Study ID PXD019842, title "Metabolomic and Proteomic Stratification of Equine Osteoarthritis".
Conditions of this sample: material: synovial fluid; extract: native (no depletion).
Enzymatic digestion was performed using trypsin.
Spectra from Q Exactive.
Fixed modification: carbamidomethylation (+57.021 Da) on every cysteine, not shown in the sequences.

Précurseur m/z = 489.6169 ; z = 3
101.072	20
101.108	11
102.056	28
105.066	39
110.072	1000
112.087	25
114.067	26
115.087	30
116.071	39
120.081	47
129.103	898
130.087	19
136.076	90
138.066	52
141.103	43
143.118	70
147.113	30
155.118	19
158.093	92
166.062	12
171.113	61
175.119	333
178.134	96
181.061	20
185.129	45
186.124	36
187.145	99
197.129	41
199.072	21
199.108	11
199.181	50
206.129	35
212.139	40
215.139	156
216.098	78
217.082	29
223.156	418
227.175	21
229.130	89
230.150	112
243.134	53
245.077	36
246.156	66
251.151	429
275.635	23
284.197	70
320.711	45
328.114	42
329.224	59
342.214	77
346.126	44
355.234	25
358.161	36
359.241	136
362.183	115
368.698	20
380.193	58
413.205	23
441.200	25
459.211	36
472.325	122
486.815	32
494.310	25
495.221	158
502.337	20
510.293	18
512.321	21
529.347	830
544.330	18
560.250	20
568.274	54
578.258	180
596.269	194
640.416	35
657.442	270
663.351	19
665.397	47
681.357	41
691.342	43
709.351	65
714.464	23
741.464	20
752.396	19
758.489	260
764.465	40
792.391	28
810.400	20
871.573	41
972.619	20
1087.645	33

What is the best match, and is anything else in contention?
- HLEDTLTKGILAR	high

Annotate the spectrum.
175.119 y_1; 246.156 y_2; 359.241 y_3; 472.325 y_4; 529.347 y_5; 657.442 y_6; 329.224 y_6(2+); 758.489 y_7; 871.573 y_8; 972.619 y_9; 486.815 y_9(2+); 1087.645 y_10; 544.330 y_10(2+); 665.397 y_12(2+); 251.151 b_2; 380.193 b_3; 495.221 b_4; 596.269 b_5; 709.351 b_6; 810.400 b_7; 158.093 y_1-17; 229.130 y_2-17; 342.214 y_3-17; 512.321 y_5-17; 640.416 y_6-17; 320.711 y_6-17(2+); 741.464 y_7-17; 362.183 b_3-18; 578.258 b_5-18; 691.342 b_6-18; 792.391 b_7-18; 223.156 a_2; 568.274 a_5; 681.357 a_6; 143.118 GI-28 internal; 171.113 GI internal; 185.129 LA internal; 186.124 KG internal; 187.145 TL-28 internal; 197.129 TL-18 internal; 199.072 DT-18 internal; 199.181 IL-28 internal; 212.139 TK-18 internal; 215.139 TL internal; 217.082 DT internal; 227.175 IL internal; 230.150 TK internal; 243.134 LE internal; 245.077 ED internal; 284.197 GIL internal; 328.114 EDT-18 internal; 346.126 EDT internal; 355.234 GILA internal; 358.161 LED internal; 459.211 LEDT internal; 101.108 imm K; 102.056 imm E; 110.072 imm H; 112.087 imm R-17

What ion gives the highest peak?
m/z 110.072 is assigned as imm H, that is, the immonium ion of histidine.